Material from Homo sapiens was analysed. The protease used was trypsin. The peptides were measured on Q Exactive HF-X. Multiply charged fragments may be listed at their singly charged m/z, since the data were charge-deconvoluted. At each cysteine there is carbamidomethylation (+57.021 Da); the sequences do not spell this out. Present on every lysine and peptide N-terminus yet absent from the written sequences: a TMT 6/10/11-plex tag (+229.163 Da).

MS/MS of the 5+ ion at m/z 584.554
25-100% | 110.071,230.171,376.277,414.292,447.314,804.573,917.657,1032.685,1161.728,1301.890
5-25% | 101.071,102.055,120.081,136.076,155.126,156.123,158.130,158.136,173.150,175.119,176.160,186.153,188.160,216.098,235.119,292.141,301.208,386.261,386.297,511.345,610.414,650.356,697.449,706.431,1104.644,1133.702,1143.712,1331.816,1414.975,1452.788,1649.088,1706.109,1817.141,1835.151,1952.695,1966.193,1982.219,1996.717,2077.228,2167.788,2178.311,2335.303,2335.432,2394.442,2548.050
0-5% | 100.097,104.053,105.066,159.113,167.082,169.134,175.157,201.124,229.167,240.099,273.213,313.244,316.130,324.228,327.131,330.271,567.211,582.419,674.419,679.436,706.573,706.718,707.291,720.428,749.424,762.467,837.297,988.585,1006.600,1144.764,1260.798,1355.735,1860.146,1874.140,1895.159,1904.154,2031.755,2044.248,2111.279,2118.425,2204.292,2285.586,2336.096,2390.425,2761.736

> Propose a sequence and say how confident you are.
1. AIPVSQQMEGPHLPNKKK, very strong, 99%

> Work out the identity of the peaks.
immonium Q = 101.071; immonium E = 102.055; immonium M = 104.053; immonium H = 110.071; tag ion = 230.171; a(1) = 273.213; internal-GPH = 292.141; b(1) = 301.208; y(1) = 376.277; a(2) = 386.297; b(2) = 414.292; b(3) = 511.345; a(4) = 582.419; b(4) = 610.414; b(5)-H2O = 679.436; b(5) = 697.449; y(5) = 1301.890; y(6) = 1414.975; y(8) = 1649.088; y(9) = 1706.109; y(10)-H2O = 1817.141; y(10) = 1835.151; y(11) = 1966.193; y(12)-NH3 = 2077.228; y(13)-H2O = 2204.292

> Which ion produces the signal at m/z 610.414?
At m/z 610.414: b(4), corresponding to the first 4 residues (AIPV), charge 1+.

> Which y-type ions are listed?
y1, y5, y6, y8, y9, y10 and y11.